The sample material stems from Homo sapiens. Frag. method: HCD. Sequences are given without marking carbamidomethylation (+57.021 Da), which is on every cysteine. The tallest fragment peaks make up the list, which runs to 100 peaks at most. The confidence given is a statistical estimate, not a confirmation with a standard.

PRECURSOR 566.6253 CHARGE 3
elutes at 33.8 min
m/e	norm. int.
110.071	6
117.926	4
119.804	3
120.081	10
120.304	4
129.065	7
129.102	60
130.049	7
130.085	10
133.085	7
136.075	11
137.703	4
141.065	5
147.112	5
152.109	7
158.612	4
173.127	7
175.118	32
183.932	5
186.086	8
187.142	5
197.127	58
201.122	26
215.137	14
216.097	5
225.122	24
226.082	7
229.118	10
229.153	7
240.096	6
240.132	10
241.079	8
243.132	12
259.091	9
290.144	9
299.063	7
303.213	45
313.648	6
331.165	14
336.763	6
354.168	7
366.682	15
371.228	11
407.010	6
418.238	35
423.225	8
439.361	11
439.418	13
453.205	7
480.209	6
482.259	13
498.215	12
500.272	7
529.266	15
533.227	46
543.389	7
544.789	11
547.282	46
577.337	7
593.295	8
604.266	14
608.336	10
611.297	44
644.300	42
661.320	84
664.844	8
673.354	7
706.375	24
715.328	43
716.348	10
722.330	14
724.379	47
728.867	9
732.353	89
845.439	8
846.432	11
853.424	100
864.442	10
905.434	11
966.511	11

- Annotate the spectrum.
  147.112 y1 +K | 303.213 y2 +R | 152.109 y2 2+ | 418.238 y3 +D | 547.282 y4 +E | 661.320 y5 +N | 331.165 y5 2+ | 732.353 y6 +A | 366.682 y6 2+ | 845.439 y7 +I | 423.225 y7 2+ | 608.336 y10 2+ +KLE | 225.122 b2 +(-17.03)-QL | 354.168 b3 +E | 611.297 b5 +EK | 724.379 b6 +L | 853.424 b7 +E | 966.511 b8 +I | 129.102 y1-H2O | 130.085 y1-NH3 | 529.266 y4-H2O | 644.300 y5-NH3 | 715.328 y6-NH3 | 728.867 y12-NH3 2+ | 593.295 b5-H2O | 706.375 b6-H2O | 197.127 a2 | 186.086 int(AN) | 215.137 int(LE-CO) | 241.079 int(EE-H2O) | 243.132 int(LE) | 259.091 int(EE) | 371.228 int(EKL)

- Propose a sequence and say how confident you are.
  (-17.03)-QLEEKLEIANEDRK, 99%

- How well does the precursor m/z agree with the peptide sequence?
  theoretical_mz=566.6283; error=-5.4 ppm.

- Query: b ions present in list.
  b2, b3, b5, b6, b7 and b8.